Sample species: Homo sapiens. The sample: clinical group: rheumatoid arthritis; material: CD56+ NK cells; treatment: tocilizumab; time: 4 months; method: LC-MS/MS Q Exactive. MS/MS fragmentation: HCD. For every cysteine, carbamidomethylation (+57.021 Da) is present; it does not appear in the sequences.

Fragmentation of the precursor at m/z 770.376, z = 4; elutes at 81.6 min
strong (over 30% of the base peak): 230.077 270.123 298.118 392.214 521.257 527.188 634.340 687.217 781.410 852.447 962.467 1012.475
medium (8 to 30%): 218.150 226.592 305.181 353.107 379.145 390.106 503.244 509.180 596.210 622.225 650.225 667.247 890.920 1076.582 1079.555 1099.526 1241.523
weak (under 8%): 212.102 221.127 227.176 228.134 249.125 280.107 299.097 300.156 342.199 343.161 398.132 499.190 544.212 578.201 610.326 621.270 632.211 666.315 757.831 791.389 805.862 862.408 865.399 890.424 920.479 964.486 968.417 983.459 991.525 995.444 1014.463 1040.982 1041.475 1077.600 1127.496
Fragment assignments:
m/z 218.150: y2+ +AK
m/z 305.181: y3+ +S
m/z 392.214: y4+ +S
m/z 521.257: y5+ +E
m/z 634.340: y6+ +L
m/z 781.410: y7+ +F
m/z 852.447: y8+ +A
m/z 1012.475: y9+ +C
m/z 503.244: y5-H2O+
m/z 995.444: y9-NH3+
m/z 228.134: int NL
m/z 379.145: int CAF
Peptide call: (ac)-RVVGKEQGQNLARQWCNCAFLESSAK (90%)
PTMs: acetylation on the N-terminus; Formula: C130H208N42O41S2; Backbone bonds with an ion: 8 of 25; Protein match: Ras-related protein Rap-1A (RAP1A, P62834); Measured neutral mass: 3077.475 Da; Residues whose order the peaks leave open: R1-N17, A25-K26